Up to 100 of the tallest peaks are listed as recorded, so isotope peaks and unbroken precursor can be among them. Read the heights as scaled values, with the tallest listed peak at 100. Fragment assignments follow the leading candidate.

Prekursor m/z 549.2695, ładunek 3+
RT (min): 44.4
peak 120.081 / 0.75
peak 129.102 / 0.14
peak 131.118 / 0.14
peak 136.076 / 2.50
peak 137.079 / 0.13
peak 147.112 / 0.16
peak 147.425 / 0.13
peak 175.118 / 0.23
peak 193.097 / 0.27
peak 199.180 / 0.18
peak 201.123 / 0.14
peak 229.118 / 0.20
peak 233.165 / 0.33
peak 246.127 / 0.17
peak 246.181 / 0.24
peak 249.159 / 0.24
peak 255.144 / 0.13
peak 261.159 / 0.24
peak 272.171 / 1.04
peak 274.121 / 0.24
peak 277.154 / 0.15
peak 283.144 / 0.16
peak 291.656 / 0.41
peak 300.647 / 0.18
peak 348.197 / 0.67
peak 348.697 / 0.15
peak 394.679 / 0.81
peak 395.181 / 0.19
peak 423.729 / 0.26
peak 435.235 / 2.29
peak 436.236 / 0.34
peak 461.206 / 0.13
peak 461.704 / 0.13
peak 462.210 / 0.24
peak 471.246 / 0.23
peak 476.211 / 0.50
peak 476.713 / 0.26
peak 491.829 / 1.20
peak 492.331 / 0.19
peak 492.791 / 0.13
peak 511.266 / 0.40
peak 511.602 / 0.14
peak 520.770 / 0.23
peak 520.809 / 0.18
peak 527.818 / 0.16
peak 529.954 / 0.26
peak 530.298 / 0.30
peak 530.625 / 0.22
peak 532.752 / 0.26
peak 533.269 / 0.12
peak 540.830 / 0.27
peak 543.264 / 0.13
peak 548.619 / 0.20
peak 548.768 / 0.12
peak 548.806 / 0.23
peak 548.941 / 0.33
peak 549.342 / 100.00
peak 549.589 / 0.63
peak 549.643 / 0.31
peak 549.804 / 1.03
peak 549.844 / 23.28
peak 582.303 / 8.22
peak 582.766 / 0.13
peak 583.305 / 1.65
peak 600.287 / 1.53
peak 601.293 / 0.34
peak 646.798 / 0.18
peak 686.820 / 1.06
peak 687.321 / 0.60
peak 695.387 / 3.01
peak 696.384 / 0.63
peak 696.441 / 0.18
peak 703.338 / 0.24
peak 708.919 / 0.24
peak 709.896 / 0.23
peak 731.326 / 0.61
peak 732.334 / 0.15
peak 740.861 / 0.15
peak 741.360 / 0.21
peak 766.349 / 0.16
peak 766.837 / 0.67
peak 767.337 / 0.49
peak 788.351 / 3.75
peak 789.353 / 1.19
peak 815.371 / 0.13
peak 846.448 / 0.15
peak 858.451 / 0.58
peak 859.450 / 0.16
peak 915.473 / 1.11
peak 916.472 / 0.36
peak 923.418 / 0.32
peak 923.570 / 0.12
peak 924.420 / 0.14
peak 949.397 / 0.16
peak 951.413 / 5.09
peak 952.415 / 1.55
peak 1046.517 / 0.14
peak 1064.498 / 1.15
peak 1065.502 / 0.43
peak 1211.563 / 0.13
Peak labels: y4+ 582.303, b7+ 951.413, b6+ 788.351, y5+ 695.387, immonium Y 136.076, y3+ 435.235, y4+ 13C 583.305, b7+ 13C 952.415, b4+ 600.287, b6+ 13C 789.353, b8+ 1064.498, y7+ 915.473, y2+ 272.171, b6++ 394.679, immonium F 120.081, y5++ 348.197, y5+ 13C 696.384, b5+ 731.326, y6+ 858.451, b7++ 476.211, b8+ 13C 1065.502, y4++ 291.656, y7+ 13C 916.472, y3+ 13C 436.236, b4+ 13C 601.293, int IF-CO 233.165, a7+ 923.418, b7++ 13C 476.713, b8++ 532.752, a5+ 703.338, int YI-CO 249.159, int IF 261.159, b3+ 471.246, y1+ 175.118, b6++ 13C 395.181, b4++ 300.647, y6+ 13C 859.450, y4-NH3++ 283.144, y5++ 13C 348.697, int YI 277.154, b5+ 13C 732.334, a7+ 13C 924.420, y8+ 1046.517, immonium Y 13C 137.079, b9+ 1211.563, y2-NH3+ 255.144, parent-H2O+++ 543.264
Candidate: RWQEMGYIFYPR - 99%
Mods: none
Formula: C78H108N20O18S
Calculated monoisotopic mass: 1644.7871 Da
Matched intensity: 25%
Precursor neutral mass: 1644.787 Da
Order taken from the database: R1-Q3

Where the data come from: Sample details: run type: standard. The experiment used HCD for fragmentation. Source: synthetic peptides.